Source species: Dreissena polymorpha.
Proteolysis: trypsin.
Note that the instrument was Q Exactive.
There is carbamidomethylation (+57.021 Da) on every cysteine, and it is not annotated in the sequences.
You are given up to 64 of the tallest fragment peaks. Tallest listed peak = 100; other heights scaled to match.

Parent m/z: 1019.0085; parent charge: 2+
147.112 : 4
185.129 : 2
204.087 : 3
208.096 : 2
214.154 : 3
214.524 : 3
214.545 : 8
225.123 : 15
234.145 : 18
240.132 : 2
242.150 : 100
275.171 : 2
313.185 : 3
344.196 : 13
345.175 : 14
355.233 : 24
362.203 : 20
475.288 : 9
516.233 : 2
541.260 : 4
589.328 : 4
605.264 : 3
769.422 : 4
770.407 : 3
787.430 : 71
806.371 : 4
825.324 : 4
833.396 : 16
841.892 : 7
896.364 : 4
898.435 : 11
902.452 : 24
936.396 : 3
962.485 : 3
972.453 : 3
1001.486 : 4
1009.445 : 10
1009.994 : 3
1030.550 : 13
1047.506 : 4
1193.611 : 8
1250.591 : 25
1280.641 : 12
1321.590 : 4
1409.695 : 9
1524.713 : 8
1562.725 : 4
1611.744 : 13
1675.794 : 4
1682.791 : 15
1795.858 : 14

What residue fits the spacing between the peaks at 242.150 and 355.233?
Subtraction gives 113.083, which matches the residue mass of leucine or isoleucine (L/I) (113.084).

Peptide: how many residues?
Residues: 18.

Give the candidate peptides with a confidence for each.
LQIASDESYKDPTNIQSK
Match confidence: 99%

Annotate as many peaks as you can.
147.112 = y1+, 234.145 = y2+, 362.203 = y3+, 475.288 = y4+, 589.328 = y5+, 787.430 = y7+, 902.452 = y8+, 1030.550 = y9+, 1193.611 = y10+, 1280.641 = y11+, 1409.695 = y12+, 1524.713 = y13+, 1611.744 = y14+, 806.371 = y14++, 1682.791 = y15+, 841.892 = y15++, 1795.858 = y16+, 898.435 = y16++, 242.150 = b2+, 355.233 = b3+, 1250.591 = b11+, 1562.725 = b14+, 1675.794 = b15+, 344.196 = y3-H2O+, 345.175 = y3-NH3+, 769.422 = y7-H2O+, 770.407 = y7-NH3+, 225.123 = b2-NH3+, 214.154 = a2+, 1009.994 = precursor-H2O++, 185.129 = int IA, 313.185 = int QIA